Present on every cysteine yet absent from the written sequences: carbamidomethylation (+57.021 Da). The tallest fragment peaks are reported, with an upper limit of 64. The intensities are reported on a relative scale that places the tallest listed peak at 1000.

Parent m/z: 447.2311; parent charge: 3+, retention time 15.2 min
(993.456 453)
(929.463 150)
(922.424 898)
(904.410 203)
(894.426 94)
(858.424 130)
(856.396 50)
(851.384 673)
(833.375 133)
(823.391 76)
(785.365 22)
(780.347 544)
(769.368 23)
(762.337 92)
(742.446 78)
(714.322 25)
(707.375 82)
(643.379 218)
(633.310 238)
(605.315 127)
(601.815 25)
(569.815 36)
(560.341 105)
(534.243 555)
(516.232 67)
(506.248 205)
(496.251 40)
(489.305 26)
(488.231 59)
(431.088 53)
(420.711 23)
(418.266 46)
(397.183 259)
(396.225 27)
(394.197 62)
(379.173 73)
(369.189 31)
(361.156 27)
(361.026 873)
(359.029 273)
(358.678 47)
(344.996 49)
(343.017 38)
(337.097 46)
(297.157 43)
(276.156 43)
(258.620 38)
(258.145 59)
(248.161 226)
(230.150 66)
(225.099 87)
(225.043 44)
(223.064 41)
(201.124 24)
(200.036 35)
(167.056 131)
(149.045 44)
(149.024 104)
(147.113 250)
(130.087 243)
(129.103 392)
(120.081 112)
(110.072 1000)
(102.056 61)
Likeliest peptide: HSTAHVM(ox)AAAVTK, 99%
Modifications: oxidation on M7
Formula: C56H94N18O18S
Calculated mass: 1338.6714 Da
Cleavages seen: 11 of 12
Protein match: Threonine--tRNA ligase (thrS, A0A0B7GZ01)
Precursor neutral mass: 1338.671 Da
Residues whose order the peaks leave open: T3-A4
What each peak is:
(993.456 453) = b10
(929.463 150) = b10-64
(922.424 898) = b9
(904.410 203) = b9-18
(894.426 94) = a9
(858.424 130) = b9-64
(856.396 50) = ?
(851.384 673) = b8
(833.375 133) = b8-18
(823.391 76) = a8
(785.365 22) = ?
(780.347 544) = b7
(769.368 23) = ?
(762.337 92) = b7-18
(742.446 78) = y8-64
(714.322 25) = ?
(707.375 82) = y7
(643.379 218) = y7-64
(633.310 238) = b6
(605.315 127) = a6
(601.815 25) = y12^2
(569.815 36) = y12-64^2
(560.341 105) = y6
(534.243 555) = b5
(516.232 67) = b5-18
(506.248 205) = a5
(496.251 40) = ?
(489.305 26) = y5
(488.231 59) = b10-18^2
(431.088 53) = ?
(420.711 23) = ?
(418.266 46) = y4
(397.183 259) = b4
(396.225 27) = ?
(394.197 62) = ?
(379.173 73) = b4-18
(369.189 31) = a4
(361.156 27) = internal M(ox)AAA
(361.026 873) = ?
(359.029 273) = ?
(358.678 47) = ?
(344.996 49) = ?
(343.017 38) = ?
(337.097 46) = ?
(297.157 43) = ?
(276.156 43) = ?
(258.620 38) = b5-18^2
(258.145 59) = ?
(248.161 226) = y2
(230.150 66) = y2-18
(225.099 87) = b2
(225.043 44) = ?
(223.064 41) = ?
(201.124 24) = y4-17^2
(200.036 35) = ?
(167.056 131) = ?
(149.045 44) = ?
(149.024 104) = ?
(147.113 250) = y1
(130.087 243) = y1-17
(129.103 392) = y1-18
(120.081 112) = ?
(110.072 1000) = imm(H)
(102.056 61) = ?

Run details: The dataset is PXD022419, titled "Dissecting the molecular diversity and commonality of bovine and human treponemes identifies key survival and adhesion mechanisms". The enzyme used for digestion was trypsin. Source instrument: Q Exactive.